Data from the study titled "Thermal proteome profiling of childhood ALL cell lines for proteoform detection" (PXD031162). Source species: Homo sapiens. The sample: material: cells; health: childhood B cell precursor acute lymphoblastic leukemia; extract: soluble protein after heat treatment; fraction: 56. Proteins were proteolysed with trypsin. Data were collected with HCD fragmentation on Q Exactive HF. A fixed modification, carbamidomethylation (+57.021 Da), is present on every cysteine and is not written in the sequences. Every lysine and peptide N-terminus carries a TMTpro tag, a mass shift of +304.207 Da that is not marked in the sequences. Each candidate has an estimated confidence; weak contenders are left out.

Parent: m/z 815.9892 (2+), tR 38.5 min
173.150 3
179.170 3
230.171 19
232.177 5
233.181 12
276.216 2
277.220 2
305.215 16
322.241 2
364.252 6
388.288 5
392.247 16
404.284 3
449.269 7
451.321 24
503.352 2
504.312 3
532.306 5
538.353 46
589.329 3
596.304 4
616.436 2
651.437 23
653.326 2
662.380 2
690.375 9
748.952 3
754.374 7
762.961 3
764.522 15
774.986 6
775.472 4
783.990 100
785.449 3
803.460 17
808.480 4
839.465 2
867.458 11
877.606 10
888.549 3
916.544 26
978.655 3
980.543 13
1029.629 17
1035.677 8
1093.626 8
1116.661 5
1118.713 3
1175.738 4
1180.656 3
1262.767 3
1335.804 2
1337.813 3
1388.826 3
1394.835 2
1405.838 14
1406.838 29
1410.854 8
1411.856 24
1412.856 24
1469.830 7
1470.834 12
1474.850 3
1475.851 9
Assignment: SGM[Oxidation]GTLLISK [tentative, 50%]; or SGM[Oxidation]GTLLLSK [tentative, 50%]
I/L variants: identical fragment masses.
Measured neutral mass: 1629.964 Da
Interpreted peaks for the leading candidate:
173.150 3 none
179.170 3 none
230.171 19 none
232.177 5 none
233.181 12 none
276.216 2 none
277.220 2 none
305.215 16 intact tag
322.241 2 none
364.252 6 a1
388.288 5 none
392.247 16 b1
404.284 3 none
449.269 7 b2
451.321 24 y1
503.352 2 none
504.312 3 none
532.306 5 b3-CH4SO
538.353 46 y2
589.329 3 b4-CH4SO
596.304 4 b3
616.436 2 none
651.437 23 y3
653.326 2 b4
662.380 2 none
690.375 9 b5-CH4SO
748.952 3 none
754.374 7 b5
762.961 3 none
764.522 15 y4
774.986 6 none
775.472 4 none
783.990 100 p-CH4SO++
785.449 3 none
803.460 17 b6-CH4SO
808.480 4 none
839.465 2 a6
867.458 11 b6
877.606 10 y5
888.549 3 none
916.544 26 b7-CH4SO
978.655 3 y6
980.543 13 b7
1029.629 17 b8-CH4SO
1035.677 8 y7
1093.626 8 b8
1116.661 5 b9-CH4SO
1118.713 3 y8-CH4SO
1175.738 4 y9-CH4SO
1180.656 3 b9
1262.767 3 none
1335.804 2 none
1337.813 3 none
1388.826 3 none
1394.835 2 none
1405.838 14 none
1406.838 29 none
1410.854 8 none
1411.856 24 none
1412.856 24 none
1469.830 7 none
1470.834 12 none
1474.850 3 none
1475.851 9 none